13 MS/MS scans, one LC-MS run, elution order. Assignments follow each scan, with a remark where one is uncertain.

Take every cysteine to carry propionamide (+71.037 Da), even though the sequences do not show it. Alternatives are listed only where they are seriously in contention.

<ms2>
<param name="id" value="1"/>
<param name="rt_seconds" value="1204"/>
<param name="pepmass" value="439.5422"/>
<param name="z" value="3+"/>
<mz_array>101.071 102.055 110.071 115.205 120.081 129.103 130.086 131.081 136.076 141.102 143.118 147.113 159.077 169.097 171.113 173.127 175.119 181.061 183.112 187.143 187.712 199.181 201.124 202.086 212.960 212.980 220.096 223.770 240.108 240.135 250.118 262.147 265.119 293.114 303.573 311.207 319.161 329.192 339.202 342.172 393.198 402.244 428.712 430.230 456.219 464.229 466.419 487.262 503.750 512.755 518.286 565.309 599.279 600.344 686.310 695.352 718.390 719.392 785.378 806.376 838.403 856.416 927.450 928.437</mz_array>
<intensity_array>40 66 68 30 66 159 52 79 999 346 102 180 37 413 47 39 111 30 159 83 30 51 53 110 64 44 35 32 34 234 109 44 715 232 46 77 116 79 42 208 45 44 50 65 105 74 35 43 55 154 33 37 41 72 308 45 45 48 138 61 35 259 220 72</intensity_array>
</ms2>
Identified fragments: 147.11 [y1 +K] | 319.16 [y3 +GD] | 456.22 [y4 +H] | 599.28 [y5 +E[+14.0157]] | 686.31 [y6 +S] | 785.38 [y7 +V] | 393.20 [y7(2+)] | 856.42 [y8 +A] | 428.71 [y8(2+)] | 927.45 [y9 +A] | 464.23 [y9(2+)] | 512.76 [y10(2+) +P] | 342.17 [y10(3+)] | 293.11 [b2 +YE] | 129.10 [y1-H2O] | 130.09 [y1-NH3] | 838.40 [y8-H2O] | 503.75 [y10-H2O(2+)] | 265.12 [a2] | 141.10 [internal PA-CO] | 143.12 [internal AV-CO] | 169.10 [internal PA] | 171.11 [internal AV] | 240.14 [internal PAA] | 339.20 [internal PAAV] | 102.06 [imm. E] | 110.07 [imm. H] | 136.08 [imm. Y]
Interpretation: YEPAAVSE[+14.0157]HGDK [strong, 90%]
Error: +0.2 ppm | Source protein: Sodium/potassium-transporting ATPase subunit alpha-1 (ATP1A1, Q08DA1) | Measured neutral mass: 1315.605 Da

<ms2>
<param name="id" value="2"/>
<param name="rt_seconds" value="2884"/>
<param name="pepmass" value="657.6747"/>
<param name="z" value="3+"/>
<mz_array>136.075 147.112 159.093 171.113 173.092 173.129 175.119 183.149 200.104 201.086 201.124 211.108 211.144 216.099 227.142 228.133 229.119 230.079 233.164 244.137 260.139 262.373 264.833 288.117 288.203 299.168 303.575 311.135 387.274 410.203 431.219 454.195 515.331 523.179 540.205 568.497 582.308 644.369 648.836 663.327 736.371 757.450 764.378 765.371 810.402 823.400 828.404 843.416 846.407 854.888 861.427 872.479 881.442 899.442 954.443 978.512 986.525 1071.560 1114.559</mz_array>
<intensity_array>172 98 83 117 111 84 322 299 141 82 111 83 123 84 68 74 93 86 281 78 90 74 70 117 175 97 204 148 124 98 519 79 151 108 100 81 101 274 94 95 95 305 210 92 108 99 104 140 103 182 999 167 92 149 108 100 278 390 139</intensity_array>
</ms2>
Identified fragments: 147.11 [y1 +K] | 663.33 [y6] | 764.38 [y7 +T] | 861.43 [y8 +P] | 431.22 [y8(2+)] | 1071.56 [y10 +PL] | 229.12 [b2 +EV] | 828.40 [b8] | 899.44 [b9 +A] | 843.42 [y8-H2O] | 211.11 [b2-H2O] | 410.20 [b4-H2O] | 810.40 [b8-H2O] | 881.44 [b9-H2O] | 201.12 [a2] | 288.12 [internal SEA] | 299.17 [internal VAQ]
Interpretation: EVAQLSEAAPLPTETQASK via the M+1 peak [strong, 90%]
Source protein: AP-1 complex subunit gamma (AP1G2, F6QYT8) | Measured neutral mass: 1970.002 Da (M+1 peak)

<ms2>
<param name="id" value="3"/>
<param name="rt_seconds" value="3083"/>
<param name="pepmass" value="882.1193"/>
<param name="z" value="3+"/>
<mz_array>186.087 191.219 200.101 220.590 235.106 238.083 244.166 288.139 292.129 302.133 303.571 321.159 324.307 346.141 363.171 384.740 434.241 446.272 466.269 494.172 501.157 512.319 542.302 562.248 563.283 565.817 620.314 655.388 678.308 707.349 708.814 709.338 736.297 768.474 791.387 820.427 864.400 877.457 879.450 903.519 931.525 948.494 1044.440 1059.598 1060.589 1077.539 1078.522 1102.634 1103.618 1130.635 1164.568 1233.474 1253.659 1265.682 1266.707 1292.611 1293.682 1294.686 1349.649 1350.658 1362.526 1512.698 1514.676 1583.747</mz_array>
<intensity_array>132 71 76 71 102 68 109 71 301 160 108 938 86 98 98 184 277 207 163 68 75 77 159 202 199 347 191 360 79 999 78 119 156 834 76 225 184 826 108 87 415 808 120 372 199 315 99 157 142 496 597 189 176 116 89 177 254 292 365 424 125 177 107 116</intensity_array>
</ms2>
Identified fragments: 446.27 [y4] | 620.31 [y5 +C] | 707.35 [y6 +S] | 820.43 [y7 +I] | 877.46 [y8 +G] | 948.49 [y9 +A] | 1077.54 [y10 +E] | 1164.57 [y11 +S] | 1292.61 [y12 +Q] | 1349.65 [y13 +G] | 1512.70 [y14 +Y] | 1583.75 [y15 +A] | 542.30 [b5] | 655.39 [b6 +L] | 768.47 [b7 +L] | 384.74 [b7(2+)] | 931.53 [b8 +Y] | 466.27 [b8(2+)] | 1059.60 [b9 +Q] | 1130.64 [b10 +A] | 565.82 [b10(2+)] | 1293.68 [b11 +Y] | 1102.63 [a10] | 186.09 [internal GQ] | 200.10 [internal QA] | 235.11 [internal AY] | 292.13 [internal YQ] | 1294.69 [b11 13C] | 1350.66 [y13 13C]
Interpretation: RQTGVLLYQAYGQSEAGISCGTLR via the M+2 peak [very strong, 99%]
Source protein: medium-chain acyl-CoA ligase (ACSM1, F1MPP7) | Measured neutral mass: 2643.336 Da (M+2 peak)

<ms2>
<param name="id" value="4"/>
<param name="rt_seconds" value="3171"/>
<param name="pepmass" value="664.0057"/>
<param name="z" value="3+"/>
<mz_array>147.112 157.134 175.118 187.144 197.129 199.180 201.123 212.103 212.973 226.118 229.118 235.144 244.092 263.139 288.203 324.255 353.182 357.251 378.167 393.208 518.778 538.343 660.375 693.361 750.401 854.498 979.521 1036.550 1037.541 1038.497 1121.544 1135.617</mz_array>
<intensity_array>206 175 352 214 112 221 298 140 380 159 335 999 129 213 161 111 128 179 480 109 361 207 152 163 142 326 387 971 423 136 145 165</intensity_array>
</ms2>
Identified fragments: 175.12 [y1 +R] | 288.20 [y2 +L] | 538.34 [y4 +HI] | 979.52 [y8] | 1036.55 [y9 +G] | 518.78 [y9(2+)] | 1135.62 [y10 +V] | 693.36 [y12(2+) +SY] | 263.14 [b2 +YV] | 378.17 [b3 +D] | 235.14 [a2] | 201.12 [internal DL-CO] | 229.12 [internal DL] | 244.09 [internal QN[+0.9840]]
Interpretation: YVDLGGSYVGPTQN[+0.9840]HILR [moderate, 65%]; alternatively YVDLGGSYVGPTQ[+0.9840]NHILR [very weak, 30%]
Source protein: Amine oxidase [flavin-containing] B (MAOB, P56560) | Measured neutral mass: 1988.995 Da

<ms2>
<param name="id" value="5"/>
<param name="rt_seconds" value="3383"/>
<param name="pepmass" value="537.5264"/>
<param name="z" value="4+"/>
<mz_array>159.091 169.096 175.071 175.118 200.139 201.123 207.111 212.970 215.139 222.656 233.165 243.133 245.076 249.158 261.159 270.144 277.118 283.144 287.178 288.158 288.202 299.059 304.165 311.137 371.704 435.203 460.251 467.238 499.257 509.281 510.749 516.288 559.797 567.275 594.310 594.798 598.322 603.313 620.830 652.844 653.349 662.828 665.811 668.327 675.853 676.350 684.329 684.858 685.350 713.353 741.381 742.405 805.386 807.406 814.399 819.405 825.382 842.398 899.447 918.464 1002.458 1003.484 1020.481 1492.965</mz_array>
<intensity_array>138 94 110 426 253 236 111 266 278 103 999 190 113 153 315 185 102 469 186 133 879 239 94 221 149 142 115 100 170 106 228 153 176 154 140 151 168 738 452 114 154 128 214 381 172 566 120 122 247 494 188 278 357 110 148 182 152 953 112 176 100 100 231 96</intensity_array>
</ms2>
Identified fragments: 567.28 [y5] | 668.33 [y6 +T] | 805.39 [y7 +H] | 918.46 [y8 +L] | 516.29 [y9(2+) +L] | 559.80 [y10(2+) +S] | 603.31 [y11(2+) +S] | 652.84 [y12(2+) +V] | 499.26 [b4] | 598.32 [b5 +V] | 713.35 [b6 +D] | 842.40 [b7 +E] | 594.31 [y11-H2O(2+)] | 594.80 [y11-NH3(2+)] | 825.38 [b7-NH3] | 662.83 [b12-NH3(2+)] | 200.14 [a2] | 814.40 [a7] | 653.35 [y12(2+) 13C]
Interpretation: NLRDVDEVSSLLHTSVM[+15.9949]SK via the M+1 peak [very strong, 99%]
Source protein: T-complex protein 1 subunit theta (CCT8, Q3ZCI9) | Measured neutral mass: 2146.076 Da (M+1 peak)

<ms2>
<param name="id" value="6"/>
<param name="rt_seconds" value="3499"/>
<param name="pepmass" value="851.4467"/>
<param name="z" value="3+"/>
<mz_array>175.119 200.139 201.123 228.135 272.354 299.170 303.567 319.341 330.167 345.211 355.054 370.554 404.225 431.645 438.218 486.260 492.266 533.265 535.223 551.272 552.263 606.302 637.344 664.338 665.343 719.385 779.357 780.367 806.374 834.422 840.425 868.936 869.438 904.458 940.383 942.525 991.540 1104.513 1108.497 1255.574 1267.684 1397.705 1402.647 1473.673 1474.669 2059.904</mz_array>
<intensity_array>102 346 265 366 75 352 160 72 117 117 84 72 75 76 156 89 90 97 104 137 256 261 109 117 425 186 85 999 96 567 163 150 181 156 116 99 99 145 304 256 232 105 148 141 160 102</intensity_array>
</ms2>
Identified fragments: 345.21 [y3 +PTK] | 942.53 [y9] | 1267.68 [y12 +PVE] | 840.43 [y16(2+)] | 868.94 [y17(2+) +G] | 904.46 [y18(2+) +A] | 201.12 [b2 +SL] | 330.17 [b3 +E] | 869.44 [y17(2+) 13C]
Interpretation: SLELSTLAGPGEEPVEPDSLGKPTK via the M+1 peak [strong, 90%]
Source protein: phosphatidylinositol-3,5-bisphosphate 3-phosphatase (MTMR3, A0A3Q1MNY6) | Measured neutral mass: 2551.318 Da (M+1 peak)

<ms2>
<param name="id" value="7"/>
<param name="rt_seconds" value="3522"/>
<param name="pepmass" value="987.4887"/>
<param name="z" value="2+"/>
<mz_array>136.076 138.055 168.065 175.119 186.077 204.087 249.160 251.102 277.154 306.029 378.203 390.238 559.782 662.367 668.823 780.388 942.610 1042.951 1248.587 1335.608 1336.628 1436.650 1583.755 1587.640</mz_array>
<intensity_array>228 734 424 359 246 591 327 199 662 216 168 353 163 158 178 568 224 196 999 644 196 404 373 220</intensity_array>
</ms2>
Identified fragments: 175.12 [y1 +R] | 780.39 [y6] | 1248.59 [y10] | 1335.61 [y11 +S] | 1436.65 [y12 +T] | 277.15 [b2 +YL] | 390.24 [b3 +L] | 249.16 [a2] | 136.08 [imm. Y]
Interpretation: YLLFTSPEQNPWGHQR via the M+1 peak [strong, 90%]
Source protein: Amine oxidase (AOC1, Q3MHQ1) | Measured neutral mass: 1972.963 Da (M+1 peak)

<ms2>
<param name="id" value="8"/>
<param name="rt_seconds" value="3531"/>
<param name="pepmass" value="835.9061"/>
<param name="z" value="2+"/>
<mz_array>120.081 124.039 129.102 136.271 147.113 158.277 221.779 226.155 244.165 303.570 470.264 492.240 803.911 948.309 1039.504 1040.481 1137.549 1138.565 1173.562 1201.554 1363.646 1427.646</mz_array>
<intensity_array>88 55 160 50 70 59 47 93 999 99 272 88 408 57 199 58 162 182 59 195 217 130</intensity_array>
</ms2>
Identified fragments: 147.11 [y1 +K] | 244.17 [y2 +P] | 470.26 [y4 +PE] | 1039.50 [y9] | 1138.57 [y10 +V] | 1201.55 [b11] | 1427.65 [b13 +PE] | 129.10 [y1-H2O] | 226.16 [y2-H2O] | 1137.55 [b11-CH4SO] | 1363.65 [b13-CH4SO] | 1173.56 [a11] | 803.91 [prec-CH4SO(2+)]
Interpretation: GM[+15.9949]NTLVGYDLVPEPK + a sodium ion in place of a proton (+21.982 Da) (site open) [weak, 40%]; alternatively anything else [weak, 60%]
Measured neutral mass: 1669.798 Da

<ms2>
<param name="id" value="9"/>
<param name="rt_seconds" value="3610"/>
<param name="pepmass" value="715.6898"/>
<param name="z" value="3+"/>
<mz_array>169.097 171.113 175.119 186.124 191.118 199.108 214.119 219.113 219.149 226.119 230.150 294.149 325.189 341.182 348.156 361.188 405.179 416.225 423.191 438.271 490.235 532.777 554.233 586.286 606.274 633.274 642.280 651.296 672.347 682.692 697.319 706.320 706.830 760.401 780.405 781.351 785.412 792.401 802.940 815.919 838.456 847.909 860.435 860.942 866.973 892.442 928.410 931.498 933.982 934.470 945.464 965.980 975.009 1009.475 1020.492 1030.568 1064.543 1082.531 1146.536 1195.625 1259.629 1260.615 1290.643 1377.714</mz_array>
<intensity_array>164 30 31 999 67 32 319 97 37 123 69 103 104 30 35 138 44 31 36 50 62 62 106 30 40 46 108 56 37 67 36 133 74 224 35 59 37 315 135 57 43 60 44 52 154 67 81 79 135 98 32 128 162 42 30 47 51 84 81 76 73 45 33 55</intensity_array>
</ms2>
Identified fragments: 294.15 [y2 +M[+15.9949]K] | 423.19 [y3 +E] | 554.23 [y4 +M] | 780.41 [y6 +LI] | 1009.48 [y8 +ND] | 1146.54 [y9 +H] | 1259.63 [y10 +L] | 792.40 [y13(2+) +PQV] | 892.44 [y15(2+) +AE] | 965.98 [y16(2+) +F] | 214.12 [b2 +NV] | 361.19 [b3 +F] | 230.15 [y2-CH4SO] | 405.18 [y3-H2O] | 490.24 [y4-CH4SO] | 1082.53 [y9-CH4SO] | 1195.63 [y10-CH4SO] | 760.40 [y13-CH4SO(2+)] | 847.91 [y14-H2O(2+)] | 933.98 [y16-CH4SO(2+)] | 186.12 [a2] | 191.12 [internal FA-CO] | 219.11 [internal FA] | 226.12 [internal PQ] | 325.19 [internal PQV] | 348.16 [internal FAE] | 438.27 [internal PQVL]
Interpretation: NVFAEPQVLHNDLIMEM[+15.9949]K via the M+1 peak [very strong, 99%]
Source protein: Succinyl-CoA:glutarate CoA-transferase (SUGCT, A0AAF6DME1) | Measured neutral mass: 2144.048 Da (M+1 peak)

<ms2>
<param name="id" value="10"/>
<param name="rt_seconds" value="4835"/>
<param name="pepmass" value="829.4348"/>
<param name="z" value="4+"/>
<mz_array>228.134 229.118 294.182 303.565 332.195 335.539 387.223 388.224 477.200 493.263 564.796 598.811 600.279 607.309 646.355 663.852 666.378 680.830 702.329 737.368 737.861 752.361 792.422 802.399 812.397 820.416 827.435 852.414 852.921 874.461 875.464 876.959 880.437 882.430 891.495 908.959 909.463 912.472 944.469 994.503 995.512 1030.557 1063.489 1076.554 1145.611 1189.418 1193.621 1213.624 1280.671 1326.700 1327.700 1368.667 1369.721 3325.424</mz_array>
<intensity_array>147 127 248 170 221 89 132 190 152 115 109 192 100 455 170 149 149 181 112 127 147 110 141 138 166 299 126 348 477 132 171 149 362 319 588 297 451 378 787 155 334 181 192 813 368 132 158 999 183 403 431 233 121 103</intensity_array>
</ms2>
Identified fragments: 294.18 [y2 +FK] | 752.36 [y6] | 880.44 [y8 +GA] | 1076.55 [y10 +PV] | 680.83 [y12(2+) +M[+15.9949]H] | 737.37 [y13(2+) +L] | 852.41 [y15(2+) +TE] | 908.96 [y16(2+) +I] | 944.47 [y17(2+) +A] | 994.50 [y28(3+)] | 332.20 [b3 +AFL] | 827.44 [b8] | 1213.62 [b12] | 607.31 [b12(2+)] | 1326.70 [b13 +L] | 663.85 [b13(2+)] | 820.42 [y15-CH4SO(2+)] | 876.96 [y16-CH4SO(2+)] | 912.47 [y17-CH4SO(2+)] | 228.13 [internal QV] | 229.12 [internal DL] | 852.92 [y15(2+) 13C] | 909.46 [y16(2+) 13C] | 1327.70 [b13 13C]
Interpretation: AFLTGSHISLADLVAITELM[+15.9949]HPVGAGCQVFK via the M+2 peak [strong, 85%]; alternatively AFLTGSHISLADLVAITELMH[+15.9949]PVGAGCQVFK via the M+2 peak [very weak, 5%]
Source protein: Glutathione S-transferase theta-1 (GSTT1, Q2NL00) | Measured neutral mass: 3313.710 Da (M+2 peak)

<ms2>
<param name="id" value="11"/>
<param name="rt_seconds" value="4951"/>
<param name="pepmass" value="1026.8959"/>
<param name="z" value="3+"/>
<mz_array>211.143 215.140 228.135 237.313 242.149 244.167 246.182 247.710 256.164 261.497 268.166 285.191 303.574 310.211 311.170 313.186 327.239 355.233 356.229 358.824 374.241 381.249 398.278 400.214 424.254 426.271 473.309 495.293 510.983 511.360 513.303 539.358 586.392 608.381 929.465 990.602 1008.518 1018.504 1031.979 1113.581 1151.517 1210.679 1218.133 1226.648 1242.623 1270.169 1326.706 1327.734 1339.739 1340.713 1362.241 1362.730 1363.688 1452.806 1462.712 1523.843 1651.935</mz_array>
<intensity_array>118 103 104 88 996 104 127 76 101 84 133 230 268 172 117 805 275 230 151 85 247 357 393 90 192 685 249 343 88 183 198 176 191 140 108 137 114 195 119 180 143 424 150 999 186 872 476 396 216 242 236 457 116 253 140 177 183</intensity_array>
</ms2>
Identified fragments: 246.18 [y2 +VK] | 374.24 [y3 +Q] | 473.31 [y4 +V] | 586.39 [y5 +L] | 990.60 [y8 +YQL] | 1210.68 [y10 +GY] | 1339.74 [y11 +E] | 1452.81 [y12 +L] | 1523.84 [y13 +A] | 1651.94 [y14 +K] | 1226.65 [y22(2+)] | 1270.17 [y23(2+) +S] | 1326.71 [y24(2+) +L] | 1362.24 [y25(2+) +A] | 242.15 [b3 +LGA] | 355.23 [b4 +L] | 426.27 [b5 +A] | 539.36 [b6 +L] | 356.23 [y3-H2O] | 285.19 [y5-NH3(2+)] | 1218.13 [y22-NH3(2+)] | 608.38 [b7-H2O] | 327.24 [a4] | 398.28 [a5] | 511.36 [a6] | 228.14 [internal VQ] | 256.16 [internal ALA] | 313.19 [internal GALA]
Interpretation: LGALALSPEGSTSLEKALEGYYQLLVQVK via the M+1 peak [very strong, 99%]
Source protein: Cadherin-16 (CDH16, Q5E9G7) | Measured neutral mass: 3077.666 Da (M+1 peak)

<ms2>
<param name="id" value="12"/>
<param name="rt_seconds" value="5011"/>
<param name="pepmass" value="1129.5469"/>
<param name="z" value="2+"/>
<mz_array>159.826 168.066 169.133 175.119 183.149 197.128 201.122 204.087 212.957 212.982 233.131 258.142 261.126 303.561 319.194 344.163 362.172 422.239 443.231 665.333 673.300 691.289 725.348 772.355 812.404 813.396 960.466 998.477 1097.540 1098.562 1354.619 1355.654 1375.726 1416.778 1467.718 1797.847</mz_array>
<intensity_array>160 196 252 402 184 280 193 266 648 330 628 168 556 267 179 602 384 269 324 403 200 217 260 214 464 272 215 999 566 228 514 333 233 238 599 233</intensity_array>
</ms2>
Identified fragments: 422.24 [y3 +FQK] | 665.33 [y5 +GW] | 812.40 [y6 +F] | 998.48 [y8 +GE] | 1097.54 [y9 +V] | 1354.62 [y11 +EQ] | 1467.72 [y12 +L] | 261.13 [b2 +M[+15.9949]L] | 362.17 [b3 +T] | 691.29 [b6 +VDD] | 258.14 [y2-NH3] | 725.35 [y12-H2O(2+)] | 197.13 [b2-CH4SO] | 344.16 [b3-H2O] | 443.23 [b4-H2O] | 772.36 [b7-H2O] | 233.13 [a2] | 201.12 [internal TV]
Interpretation: M[+15.9949]LTVDDVLEQVGEFGWFQK via the M+1 peak [very strong, 99%]
Source protein: Solute carrier family 22 member 1 (SLC22A1, A7MBE0) | Measured neutral mass: 2257.079 Da (M+1 peak)

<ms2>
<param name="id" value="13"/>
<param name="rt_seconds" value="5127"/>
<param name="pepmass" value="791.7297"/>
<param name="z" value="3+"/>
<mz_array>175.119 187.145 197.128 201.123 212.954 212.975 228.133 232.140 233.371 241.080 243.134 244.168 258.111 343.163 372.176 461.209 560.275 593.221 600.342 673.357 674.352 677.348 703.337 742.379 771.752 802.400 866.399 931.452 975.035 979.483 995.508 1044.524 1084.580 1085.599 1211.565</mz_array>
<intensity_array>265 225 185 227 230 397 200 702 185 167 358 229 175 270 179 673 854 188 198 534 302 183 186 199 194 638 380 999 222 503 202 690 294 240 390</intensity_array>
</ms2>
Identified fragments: 175.12 [y1 +R] | 232.14 [y2 +G] | 461.21 [y4 +ND] | 560.28 [y5 +V] | 673.36 [y6 +L] | 802.40 [y7 +E] | 931.45 [y8 +E] | 1044.52 [y9 +L] | 866.40 [b7] | 979.48 [b8 +L] | 1211.57 [b10-H2O] | 243.13 [internal LE] | 372.18 [internal LEE]
Interpretation: YGFQEQLLYSVLEELVNDGR via the M+1 peak [very strong, 99%]
Source protein: E3 UFM1-protein ligase 1 (UFL1, A1A4I9) | Measured neutral mass: 2372.167 Da (M+1 peak)

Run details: The sample was sourced from Bos taurus. Recorded for this sample: strain: German Holstein; material: kidney cortex and medulla; medium: total mixed ration, 15% crude protein. Digestion was done with trypsin. The instrument was Q Exactive HF.